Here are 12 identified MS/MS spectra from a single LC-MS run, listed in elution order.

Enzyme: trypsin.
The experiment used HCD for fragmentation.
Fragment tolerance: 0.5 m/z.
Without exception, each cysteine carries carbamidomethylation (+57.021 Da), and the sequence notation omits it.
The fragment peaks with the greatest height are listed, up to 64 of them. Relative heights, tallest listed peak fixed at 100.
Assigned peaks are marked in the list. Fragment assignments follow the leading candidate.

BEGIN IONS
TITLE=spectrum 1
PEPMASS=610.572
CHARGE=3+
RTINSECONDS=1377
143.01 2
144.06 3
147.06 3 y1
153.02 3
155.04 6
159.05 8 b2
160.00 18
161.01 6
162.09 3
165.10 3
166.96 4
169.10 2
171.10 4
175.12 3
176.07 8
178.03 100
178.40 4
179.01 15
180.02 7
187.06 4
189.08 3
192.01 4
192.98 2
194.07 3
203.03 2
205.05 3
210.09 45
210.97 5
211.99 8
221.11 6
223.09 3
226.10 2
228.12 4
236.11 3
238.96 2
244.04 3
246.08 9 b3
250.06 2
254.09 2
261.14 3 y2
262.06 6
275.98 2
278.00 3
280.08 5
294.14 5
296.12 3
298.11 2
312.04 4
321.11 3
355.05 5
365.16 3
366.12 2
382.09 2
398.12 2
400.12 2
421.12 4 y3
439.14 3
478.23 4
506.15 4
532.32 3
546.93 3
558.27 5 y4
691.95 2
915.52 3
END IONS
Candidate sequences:
* TGSTTFCCNQDHCNK (probable)
Chemical formula: C70H108N24O28S3; Theoretical neutral mass: 1828.6927 Da; Bond coverage: 6 of 14

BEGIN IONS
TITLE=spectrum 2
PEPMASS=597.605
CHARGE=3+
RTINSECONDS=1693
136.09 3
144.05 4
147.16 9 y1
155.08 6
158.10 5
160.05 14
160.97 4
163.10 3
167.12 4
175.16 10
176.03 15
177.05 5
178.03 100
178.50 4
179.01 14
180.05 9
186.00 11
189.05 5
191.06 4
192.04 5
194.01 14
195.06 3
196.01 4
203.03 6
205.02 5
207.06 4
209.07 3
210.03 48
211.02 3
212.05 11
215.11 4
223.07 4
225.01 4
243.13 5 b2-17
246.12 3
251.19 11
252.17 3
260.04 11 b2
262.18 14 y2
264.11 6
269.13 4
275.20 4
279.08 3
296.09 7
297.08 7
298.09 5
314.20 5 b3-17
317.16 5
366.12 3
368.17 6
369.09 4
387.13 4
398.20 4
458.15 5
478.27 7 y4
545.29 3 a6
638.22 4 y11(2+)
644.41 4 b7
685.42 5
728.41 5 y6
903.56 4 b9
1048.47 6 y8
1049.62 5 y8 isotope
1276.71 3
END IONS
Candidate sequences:
* KMANAGAVCCHLSEDK (probable)
Chemical formula: C71H119N23O25S3; Theoretical neutral mass: 1789.7910 Da; Bond coverage: 9 of 15

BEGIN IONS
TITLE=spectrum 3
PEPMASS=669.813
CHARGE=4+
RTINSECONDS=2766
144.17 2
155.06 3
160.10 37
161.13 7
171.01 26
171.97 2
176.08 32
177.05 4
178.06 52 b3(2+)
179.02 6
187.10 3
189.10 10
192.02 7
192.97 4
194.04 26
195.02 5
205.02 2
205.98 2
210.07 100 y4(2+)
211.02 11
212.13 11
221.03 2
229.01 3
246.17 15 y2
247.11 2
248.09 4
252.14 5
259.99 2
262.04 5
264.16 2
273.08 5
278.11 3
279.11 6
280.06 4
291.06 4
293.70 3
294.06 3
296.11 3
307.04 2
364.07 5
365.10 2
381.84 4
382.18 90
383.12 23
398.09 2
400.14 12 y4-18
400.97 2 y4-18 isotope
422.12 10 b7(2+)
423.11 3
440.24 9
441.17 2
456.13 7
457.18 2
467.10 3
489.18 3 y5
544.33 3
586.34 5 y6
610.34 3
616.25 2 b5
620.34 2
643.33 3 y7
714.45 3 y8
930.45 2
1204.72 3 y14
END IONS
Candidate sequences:
* CPPCTPESLAACKPPPGAAAGPAGDAR (probable)
Chemical formula: C111H178N34O37S3; Theoretical neutral mass: 2675.2254 Da; Bond coverage: 10 of 26

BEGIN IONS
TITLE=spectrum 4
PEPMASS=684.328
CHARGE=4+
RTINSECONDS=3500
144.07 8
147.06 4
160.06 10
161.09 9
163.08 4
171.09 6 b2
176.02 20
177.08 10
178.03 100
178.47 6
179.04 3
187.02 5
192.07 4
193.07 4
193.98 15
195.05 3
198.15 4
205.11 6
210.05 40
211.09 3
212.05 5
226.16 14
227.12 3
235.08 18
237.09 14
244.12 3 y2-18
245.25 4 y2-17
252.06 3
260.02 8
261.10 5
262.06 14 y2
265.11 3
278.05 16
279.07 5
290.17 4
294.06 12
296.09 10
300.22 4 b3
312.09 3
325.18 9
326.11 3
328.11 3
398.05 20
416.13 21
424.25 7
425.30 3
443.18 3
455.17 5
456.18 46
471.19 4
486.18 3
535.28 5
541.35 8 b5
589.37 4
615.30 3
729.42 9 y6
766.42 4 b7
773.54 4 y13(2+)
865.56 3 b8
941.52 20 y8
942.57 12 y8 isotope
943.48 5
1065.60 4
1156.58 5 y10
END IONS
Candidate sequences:
* VAELQPQVVPQMEESQPDGHLCSR (probable)
Chemical formula: C114H184N34O40S2; Theoretical neutral mass: 2733.2850 Da; Bond coverage: 10 of 23

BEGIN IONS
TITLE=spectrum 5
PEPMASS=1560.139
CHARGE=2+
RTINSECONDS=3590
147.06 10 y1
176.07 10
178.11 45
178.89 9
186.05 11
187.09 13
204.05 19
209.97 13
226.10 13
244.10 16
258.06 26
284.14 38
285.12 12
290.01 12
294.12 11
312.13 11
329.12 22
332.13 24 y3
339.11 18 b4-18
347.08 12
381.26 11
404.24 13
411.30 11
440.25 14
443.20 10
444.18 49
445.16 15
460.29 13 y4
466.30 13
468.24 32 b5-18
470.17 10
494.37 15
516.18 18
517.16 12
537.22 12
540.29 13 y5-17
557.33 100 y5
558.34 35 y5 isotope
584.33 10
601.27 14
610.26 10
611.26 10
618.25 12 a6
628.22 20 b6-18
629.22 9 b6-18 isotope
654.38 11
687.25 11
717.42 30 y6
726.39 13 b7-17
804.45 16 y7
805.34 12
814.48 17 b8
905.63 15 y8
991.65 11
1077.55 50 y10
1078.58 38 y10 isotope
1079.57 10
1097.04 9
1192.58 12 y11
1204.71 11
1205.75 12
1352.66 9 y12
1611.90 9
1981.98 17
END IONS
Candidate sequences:
* ELGGECPADPLPCEELCDGDTSCPQGQK (probable)
Chemical formula: C124H195N35O51S4; Theoretical neutral mass: 3118.2624 Da; Bond coverage: 11 of 27

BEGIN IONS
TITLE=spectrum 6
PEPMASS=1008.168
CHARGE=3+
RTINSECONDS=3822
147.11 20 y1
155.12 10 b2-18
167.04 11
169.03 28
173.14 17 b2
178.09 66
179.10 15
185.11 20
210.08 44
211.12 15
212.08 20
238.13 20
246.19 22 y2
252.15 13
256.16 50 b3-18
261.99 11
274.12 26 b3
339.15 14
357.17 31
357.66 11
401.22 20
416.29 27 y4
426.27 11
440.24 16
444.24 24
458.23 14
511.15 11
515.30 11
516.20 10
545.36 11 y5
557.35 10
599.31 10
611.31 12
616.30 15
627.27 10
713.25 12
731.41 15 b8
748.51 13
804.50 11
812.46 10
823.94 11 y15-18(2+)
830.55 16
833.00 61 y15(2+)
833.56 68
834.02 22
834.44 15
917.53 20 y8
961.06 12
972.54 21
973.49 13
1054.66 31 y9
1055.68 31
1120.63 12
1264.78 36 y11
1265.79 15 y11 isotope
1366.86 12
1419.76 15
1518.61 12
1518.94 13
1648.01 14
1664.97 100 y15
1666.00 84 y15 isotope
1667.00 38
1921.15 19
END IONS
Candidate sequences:
* ATTPASTTASDVAAIPSDTPLHEENEGIVK (probable)
Chemical formula: C128H208N34O50; Theoretical neutral mass: 3021.4779 Da; Bond coverage: 11 of 29

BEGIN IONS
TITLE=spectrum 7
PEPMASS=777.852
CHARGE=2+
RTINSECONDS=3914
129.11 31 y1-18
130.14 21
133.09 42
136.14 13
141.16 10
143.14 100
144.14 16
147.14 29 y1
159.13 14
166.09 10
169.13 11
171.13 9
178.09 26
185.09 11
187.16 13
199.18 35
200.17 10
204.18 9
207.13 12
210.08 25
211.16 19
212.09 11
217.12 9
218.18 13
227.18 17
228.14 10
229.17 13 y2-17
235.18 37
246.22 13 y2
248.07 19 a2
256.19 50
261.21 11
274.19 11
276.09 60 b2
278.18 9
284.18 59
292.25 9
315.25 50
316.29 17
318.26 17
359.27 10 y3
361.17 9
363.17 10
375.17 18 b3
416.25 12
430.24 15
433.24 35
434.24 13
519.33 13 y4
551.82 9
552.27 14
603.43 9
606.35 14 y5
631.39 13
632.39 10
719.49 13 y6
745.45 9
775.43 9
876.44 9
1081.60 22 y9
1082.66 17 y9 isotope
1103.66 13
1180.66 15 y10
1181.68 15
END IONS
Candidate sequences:
* DCVVSCDLSCIVK (secure)
Chemical formula: C62H107N17O23S3; Theoretical neutral mass: 1553.6888 Da; Bond coverage: 9 of 12

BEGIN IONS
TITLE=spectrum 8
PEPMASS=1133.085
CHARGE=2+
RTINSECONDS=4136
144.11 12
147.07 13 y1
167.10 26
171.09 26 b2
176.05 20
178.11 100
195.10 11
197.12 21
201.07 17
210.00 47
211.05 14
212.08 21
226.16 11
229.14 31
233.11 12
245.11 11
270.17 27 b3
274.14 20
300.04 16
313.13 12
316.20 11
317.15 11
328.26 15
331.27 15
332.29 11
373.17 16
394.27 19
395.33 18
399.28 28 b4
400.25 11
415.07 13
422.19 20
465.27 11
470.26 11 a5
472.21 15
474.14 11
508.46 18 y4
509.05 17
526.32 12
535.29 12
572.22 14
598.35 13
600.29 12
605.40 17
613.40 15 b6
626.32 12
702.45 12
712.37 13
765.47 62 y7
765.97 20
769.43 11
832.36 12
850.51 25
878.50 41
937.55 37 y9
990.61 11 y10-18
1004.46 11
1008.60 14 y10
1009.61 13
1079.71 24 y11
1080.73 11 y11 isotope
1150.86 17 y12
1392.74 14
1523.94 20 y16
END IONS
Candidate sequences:
* AVVEVDESGTQAAAATGTVITFK (secure)
Chemical formula: C98H161N25O36; Theoretical neutral mass: 2264.1536 Da; Bond coverage: 12 of 22

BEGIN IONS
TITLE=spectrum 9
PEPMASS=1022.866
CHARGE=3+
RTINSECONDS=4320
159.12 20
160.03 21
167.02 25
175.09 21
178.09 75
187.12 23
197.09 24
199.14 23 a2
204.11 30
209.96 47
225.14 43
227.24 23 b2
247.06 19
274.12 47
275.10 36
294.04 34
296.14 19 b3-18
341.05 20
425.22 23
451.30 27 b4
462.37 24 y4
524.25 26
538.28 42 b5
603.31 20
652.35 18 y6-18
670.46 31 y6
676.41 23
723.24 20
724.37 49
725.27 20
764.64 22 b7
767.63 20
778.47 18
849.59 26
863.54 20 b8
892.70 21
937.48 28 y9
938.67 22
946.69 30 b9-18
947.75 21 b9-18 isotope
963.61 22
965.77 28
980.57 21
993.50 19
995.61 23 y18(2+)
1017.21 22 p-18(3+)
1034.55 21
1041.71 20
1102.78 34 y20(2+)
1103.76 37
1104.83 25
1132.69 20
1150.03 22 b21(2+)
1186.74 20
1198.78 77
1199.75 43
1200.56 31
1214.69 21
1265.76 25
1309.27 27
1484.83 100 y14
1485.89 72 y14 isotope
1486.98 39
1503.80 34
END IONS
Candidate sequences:
* LLSHSLLVTLACHHPSDFTPAVHASLDK (probable)
Chemical formula: C137H216N38O40S; Theoretical neutral mass: 3065.5757 Da; Bond coverage: 11 of 27

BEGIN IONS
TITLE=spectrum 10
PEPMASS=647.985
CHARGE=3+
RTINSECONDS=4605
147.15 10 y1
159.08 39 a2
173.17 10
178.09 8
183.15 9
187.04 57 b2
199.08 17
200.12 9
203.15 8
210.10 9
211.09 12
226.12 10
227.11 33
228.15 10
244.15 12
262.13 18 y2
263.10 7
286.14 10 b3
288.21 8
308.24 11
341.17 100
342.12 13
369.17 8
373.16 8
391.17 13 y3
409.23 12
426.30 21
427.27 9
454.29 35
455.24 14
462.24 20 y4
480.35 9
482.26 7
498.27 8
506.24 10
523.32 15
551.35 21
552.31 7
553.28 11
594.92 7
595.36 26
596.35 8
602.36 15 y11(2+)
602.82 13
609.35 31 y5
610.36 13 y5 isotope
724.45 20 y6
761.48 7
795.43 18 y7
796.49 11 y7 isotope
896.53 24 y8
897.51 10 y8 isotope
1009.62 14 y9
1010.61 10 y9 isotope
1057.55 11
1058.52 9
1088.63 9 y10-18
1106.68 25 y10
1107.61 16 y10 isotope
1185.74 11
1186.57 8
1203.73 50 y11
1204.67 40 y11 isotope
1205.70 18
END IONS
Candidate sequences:
* DAVPENLPPLTADFAEDK (secure)
Chemical formula: C86H132N20O31; Theoretical neutral mass: 1940.9367 Da; Bond coverage: 13 of 17

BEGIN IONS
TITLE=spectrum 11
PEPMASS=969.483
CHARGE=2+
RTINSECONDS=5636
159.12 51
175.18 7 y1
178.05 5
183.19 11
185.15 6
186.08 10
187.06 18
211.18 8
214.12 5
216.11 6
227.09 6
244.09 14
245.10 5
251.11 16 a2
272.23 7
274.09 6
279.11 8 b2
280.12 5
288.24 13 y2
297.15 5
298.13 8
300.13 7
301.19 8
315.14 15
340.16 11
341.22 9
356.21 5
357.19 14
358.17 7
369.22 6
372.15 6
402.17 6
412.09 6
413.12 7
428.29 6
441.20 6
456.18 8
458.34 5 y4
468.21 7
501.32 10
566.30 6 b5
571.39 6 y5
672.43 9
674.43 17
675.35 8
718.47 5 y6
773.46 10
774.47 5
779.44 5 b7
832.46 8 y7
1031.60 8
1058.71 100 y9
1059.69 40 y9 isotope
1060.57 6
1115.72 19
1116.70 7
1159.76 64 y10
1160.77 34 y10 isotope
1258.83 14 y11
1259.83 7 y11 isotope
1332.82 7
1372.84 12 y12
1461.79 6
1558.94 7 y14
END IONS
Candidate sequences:
* DYTGENVTPENFLAVLR (secure)
Chemical formula: C86H132N22O29; Theoretical neutral mass: 1936.9531 Da; Bond coverage: 12 of 16

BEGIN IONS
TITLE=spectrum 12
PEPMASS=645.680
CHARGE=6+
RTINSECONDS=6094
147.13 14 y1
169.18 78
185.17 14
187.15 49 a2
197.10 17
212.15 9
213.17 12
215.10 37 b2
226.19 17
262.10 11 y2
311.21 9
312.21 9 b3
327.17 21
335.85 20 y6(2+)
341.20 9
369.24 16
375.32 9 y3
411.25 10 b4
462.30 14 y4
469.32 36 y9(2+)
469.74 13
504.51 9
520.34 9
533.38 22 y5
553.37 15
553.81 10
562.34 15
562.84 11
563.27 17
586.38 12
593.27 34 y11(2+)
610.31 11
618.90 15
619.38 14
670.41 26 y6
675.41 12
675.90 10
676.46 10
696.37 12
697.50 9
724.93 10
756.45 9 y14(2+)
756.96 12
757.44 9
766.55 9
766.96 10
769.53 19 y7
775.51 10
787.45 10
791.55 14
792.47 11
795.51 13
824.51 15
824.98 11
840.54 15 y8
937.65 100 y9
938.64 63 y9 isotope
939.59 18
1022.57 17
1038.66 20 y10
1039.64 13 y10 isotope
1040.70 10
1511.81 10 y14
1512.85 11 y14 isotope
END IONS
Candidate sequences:
* VDPVNFKLLSHSLLVTLACHLPNDFTPAVHASLDK (probable)
Chemical formula: C176H278N46O50S; Theoretical neutral mass: 3868.0346 Da; Bond coverage: 15 of 34